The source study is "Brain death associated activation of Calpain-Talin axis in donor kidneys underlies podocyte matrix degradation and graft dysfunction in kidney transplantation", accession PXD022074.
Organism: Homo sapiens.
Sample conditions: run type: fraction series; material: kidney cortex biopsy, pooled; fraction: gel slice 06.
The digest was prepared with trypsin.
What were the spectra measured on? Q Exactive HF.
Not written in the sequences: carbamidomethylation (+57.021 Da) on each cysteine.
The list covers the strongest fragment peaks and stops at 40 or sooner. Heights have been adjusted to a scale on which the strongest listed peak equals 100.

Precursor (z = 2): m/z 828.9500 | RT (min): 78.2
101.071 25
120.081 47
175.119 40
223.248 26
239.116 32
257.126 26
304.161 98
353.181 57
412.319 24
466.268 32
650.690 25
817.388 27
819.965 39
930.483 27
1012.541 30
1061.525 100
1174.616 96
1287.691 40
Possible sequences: {"QQLLLMLEGLVDER": "99%"}
PTMs: none
Molecular formula: C72H125N19O23S
Error: -3.7 ppm
Matched intensity: 72%
Taxon: Homo sapiens
Precursor neutral mass: 1655.885 Da
Peak labels: y1 at 175.12; y2 at 304.16; y8 at 930.48; y9 at 1061.53; y10 at 1174.62; y11 at 1287.69; b2 at 257.13; b2-H2O at 239.12; b3-NH3 at 353.18; b4-NH3 at 466.27; a1 at 101.07